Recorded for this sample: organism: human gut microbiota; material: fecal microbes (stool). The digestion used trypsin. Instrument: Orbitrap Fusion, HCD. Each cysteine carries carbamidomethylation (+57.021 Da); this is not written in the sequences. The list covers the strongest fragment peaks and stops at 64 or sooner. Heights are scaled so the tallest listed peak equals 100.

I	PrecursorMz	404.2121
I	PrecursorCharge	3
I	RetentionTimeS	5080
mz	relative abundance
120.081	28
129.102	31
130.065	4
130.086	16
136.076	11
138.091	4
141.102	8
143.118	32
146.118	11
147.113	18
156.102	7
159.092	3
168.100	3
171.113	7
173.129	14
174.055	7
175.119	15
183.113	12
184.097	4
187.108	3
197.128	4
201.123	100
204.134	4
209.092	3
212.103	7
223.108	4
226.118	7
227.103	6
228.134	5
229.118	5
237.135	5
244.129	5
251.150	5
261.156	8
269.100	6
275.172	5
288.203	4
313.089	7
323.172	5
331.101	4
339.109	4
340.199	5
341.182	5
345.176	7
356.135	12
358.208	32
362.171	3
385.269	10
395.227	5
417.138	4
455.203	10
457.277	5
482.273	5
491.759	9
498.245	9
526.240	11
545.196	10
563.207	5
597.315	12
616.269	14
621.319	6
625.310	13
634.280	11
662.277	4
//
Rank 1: DLGIW[Dioxidation]HVPNK
Assignment confidence: good, 85%
Modifications: dioxidation on W5; Molecular formula: C55H83N15O16; Theoretical neutral mass: 1209.6142 Da; Share of listed intensity explained: 41%; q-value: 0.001; Measured neutral mass: 1209.614 Da
Annotation:
129.102	y1-H2O
130.086	y1-NH3
147.113	y1
159.092	imm(W)
201.123	a2
229.118	b2
244.129	y2-NH3
261.156	y2
340.199	y3-H2O
341.182	y3-NH3
358.208	y3
455.203	W[Dioxidation]HV internal
457.277	y4
491.759	y8(2+)
526.240	GIW[Dioxidation]H internal